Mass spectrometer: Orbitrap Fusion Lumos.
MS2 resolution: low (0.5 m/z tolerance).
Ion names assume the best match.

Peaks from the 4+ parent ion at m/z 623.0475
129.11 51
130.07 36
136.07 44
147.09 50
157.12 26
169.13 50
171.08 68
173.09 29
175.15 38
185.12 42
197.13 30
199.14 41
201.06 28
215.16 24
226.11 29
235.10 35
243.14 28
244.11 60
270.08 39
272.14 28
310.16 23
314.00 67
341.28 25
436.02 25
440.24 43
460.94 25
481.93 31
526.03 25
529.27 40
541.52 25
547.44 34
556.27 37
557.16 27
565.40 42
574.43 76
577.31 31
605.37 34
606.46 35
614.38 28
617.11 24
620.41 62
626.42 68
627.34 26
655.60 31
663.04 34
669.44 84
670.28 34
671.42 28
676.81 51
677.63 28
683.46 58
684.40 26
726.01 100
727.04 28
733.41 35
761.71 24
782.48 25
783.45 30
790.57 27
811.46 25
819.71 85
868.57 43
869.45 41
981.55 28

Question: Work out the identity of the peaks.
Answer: {"y1": 147.09, "y2": 244.11, "y5": 529.27, "y7": 683.46, "y9": 869.45, "y12^2": 577.31, "b2": 272.14, "b12^2": 669.44, "b13^2": 726.01, "b14^2": 782.48, "b16^2": 868.57, "y2-H2O": 226.11, "b3-H3PO4^2": 171.08, "b4-H3PO4": 440.24, "b12-H3PO4^2": 620.41, "b13-H3PO4^2": 676.81, "b14-H3PO4^2": 733.41, "a1 or y1-H2O": 129.11, "y6 or y13^2": 626.42, "y7 M+1": 684.40}

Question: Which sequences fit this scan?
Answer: RDS(ph)VGGEGDREVLLGDAGPGDLPK
Assignment confidence: near certain

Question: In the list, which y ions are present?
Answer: y1, y2, y5, y7, y9 and y12.